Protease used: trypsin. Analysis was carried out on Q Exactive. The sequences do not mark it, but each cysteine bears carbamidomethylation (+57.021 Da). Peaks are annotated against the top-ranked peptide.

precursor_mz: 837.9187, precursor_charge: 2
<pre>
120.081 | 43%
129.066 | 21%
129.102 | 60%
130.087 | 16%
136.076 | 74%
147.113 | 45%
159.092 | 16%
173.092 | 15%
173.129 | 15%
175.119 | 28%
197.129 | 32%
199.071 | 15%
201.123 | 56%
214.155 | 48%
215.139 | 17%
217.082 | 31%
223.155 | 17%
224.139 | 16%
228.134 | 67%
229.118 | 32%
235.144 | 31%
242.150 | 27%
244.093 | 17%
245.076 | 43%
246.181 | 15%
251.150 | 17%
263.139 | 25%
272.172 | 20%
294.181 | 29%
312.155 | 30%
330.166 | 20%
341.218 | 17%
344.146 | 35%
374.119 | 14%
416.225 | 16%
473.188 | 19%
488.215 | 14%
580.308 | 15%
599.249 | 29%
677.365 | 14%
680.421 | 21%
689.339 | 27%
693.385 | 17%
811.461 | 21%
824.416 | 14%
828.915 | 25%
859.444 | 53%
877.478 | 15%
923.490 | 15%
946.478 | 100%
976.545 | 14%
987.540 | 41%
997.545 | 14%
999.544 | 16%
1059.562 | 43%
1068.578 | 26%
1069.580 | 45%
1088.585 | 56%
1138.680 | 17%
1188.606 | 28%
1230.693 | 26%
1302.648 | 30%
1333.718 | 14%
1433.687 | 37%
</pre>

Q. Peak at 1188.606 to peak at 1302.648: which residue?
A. It works out to 114.042, which fits asparagine (N) (residue mass 114.043).

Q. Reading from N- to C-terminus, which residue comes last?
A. R (arginine).

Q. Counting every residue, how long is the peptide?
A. Length: 15 residues.

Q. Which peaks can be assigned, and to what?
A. y1 at 175.119, y2 at 272.172, y4 at 416.225, y6 at 689.339, y8 at 859.444, y9 at 946.478, y10 at 1059.562, y11 at 1188.606, y12 at 1302.648, y13 at 1433.687, b2 at 242.150, b2-H2O at 224.139, b5-NH3 at 599.249, a2 at 214.155, precursor-H2O(2+) at 828.915, int. ELS-H2O at 312.155, int. ELS at 330.166, int. LMNE at 488.215

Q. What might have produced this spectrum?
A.
- QLMNELSGLCLGSPR, probability 0.99

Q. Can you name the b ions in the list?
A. b2.

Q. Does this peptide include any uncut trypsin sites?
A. No, none.

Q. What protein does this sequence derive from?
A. N-acetylneuraminate lyase (npl, A0A8C4FB75), residues 271 to 285.

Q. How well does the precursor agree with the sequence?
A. By calculation the m/z is 837.9187, which means an error of 0.0 ppm.